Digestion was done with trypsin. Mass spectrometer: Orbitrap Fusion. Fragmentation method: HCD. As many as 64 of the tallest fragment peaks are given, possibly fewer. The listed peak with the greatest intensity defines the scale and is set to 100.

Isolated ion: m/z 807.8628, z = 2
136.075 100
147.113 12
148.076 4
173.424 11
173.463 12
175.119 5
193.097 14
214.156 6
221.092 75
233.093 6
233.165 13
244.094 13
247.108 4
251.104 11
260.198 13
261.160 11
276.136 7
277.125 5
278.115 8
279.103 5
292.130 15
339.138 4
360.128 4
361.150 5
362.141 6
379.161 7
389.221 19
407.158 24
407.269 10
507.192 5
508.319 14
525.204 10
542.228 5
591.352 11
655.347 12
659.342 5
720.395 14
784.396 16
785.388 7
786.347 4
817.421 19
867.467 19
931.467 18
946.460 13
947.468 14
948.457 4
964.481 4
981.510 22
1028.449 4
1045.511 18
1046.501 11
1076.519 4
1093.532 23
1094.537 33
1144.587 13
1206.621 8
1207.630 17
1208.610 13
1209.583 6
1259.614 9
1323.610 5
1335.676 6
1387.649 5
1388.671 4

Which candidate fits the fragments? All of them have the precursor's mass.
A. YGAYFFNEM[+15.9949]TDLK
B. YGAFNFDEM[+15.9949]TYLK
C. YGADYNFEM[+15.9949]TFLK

Choose C, YGADYNFEM[+15.9949]TFLK. How many b and y ions match? 5 for A, 5 for B and 12 for C.

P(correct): 0.99
Peaks accounted for: imm Y at 136.08, b2 at 221.09, b4 at 407.16, y8-CH4SO at 981.51, y7-CH4SO at 867.47, y7 at 931.47, y8 at 1045.51, y6 at 784.40, b3 at 292.13, y4 at 508.32, y6-CH4SO at 720.40, a2 at 193.10, y2 at 260.20, int GAD at 244.09, int FL-CO at 233.17, y1 at 147.11, y5 at 655.35, y5-CH4SO at 591.35, int FL at 261.16, y3 at 407.27, int FEM[+15.9949]T at 525.20, int YN at 278.12, a4 at 379.16, y10 at 1323.61